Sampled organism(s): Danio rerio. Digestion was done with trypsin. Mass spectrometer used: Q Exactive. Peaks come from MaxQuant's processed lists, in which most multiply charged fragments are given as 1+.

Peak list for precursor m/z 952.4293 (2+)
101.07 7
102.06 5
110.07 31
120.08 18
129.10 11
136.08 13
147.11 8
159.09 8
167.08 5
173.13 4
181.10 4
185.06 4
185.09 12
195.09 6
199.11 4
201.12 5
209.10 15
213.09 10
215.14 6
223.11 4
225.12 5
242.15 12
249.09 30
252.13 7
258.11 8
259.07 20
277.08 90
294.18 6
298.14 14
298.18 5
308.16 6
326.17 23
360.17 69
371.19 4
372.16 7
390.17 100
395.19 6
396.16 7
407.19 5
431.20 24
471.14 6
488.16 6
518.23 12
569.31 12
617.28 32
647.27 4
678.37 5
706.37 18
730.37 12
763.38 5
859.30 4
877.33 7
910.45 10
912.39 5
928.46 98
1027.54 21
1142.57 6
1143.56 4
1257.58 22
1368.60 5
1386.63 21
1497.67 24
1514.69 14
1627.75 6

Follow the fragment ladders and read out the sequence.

Since the precursor at m/z 952.4293 has charge 2+, its neutral mass is 1902.844 Da.

From a start of water plus a proton (19.018), the y ions read from the C-terminal end:
y2 223.11: +204.09 = a gap (could be F + G, in either order)
y3 360.17: +137.06 = H
y4 431.20: +71.03 = A
y5 617.28: +186.08 = W
y6 730.37: +113.09 = L/I
y8 928.46: +198.09 = a gap (could be P + T, in either order)
y9 1027.54: +99.08 = V
y10 1142.57: +115.03 = D
y11 1257.58: +115.01 = D
y12 1386.63: +129.05 = E
y13 1514.69: +128.06 = Q
Remaining mass between the last y ion and MH+: 389.16 = a gap, left open

b fragments, read from the N-terminus, starting with one proton (1.007):
b2 277.08: +276.07 = a gap (could be E + M(+15.99), in either order)
b3 390.17: +113.09 = L/I
b4 518.23: +128.06 = Q
b5 647.27: +129.04 = E
b7 877.33: +230.06 = tentatively D + D

Combined: (276.07 Da)LQEDDV(198.09 Da)LWAH(204.09 Da). These steps give only the mass of each gap. Any L could be I.

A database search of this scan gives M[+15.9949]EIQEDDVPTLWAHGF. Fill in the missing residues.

276.07 = M[+15.9949]E (calculated 276.078)
198.09 = PT (calculated 198.100)
204.09 = GF (calculated 204.090)
Peptide mass: 1902.846 Da (calculated).

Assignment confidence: confident, 99%
Annotated peaks:
101.07: imm Q
102.06: imm E
110.07: imm H
120.08: imm F
159.09: imm W
181.10: int(PT-H2O)
195.09: int(HG)
199.11: int(PT)
209.10: int(AH)
213.09: b(2)-CH4SO
215.14: int(TL)
223.11: y(2)
242.15: int(IQ)
249.09: a(2)
258.11: int(QE)
259.07: b(2)-H2O
277.08: b(2)
298.18: int(VPT)
326.17: b(3)-CH4SO
360.17: y(3)
371.19: int(EIQ)
372.16: b(3)-H2O
390.17: b(3)
431.20: y(4)
488.16: int(QEDD)
518.23: b(4)
569.31: int(PTLWA)
617.28: y(5)
647.27: b(5)
706.37: int(PTLWAH)
730.37: y(6)
859.30: b(7)-H2O
877.33: b(7)
910.45: y(8)-H2O
912.39: b(8)-CH4SO
928.46: y(8)
1027.54: y(9)
1142.57: y(10)
1257.58: y(11)
1386.63: y(12)
1497.67: y(13)-NH3
1514.69: y(13)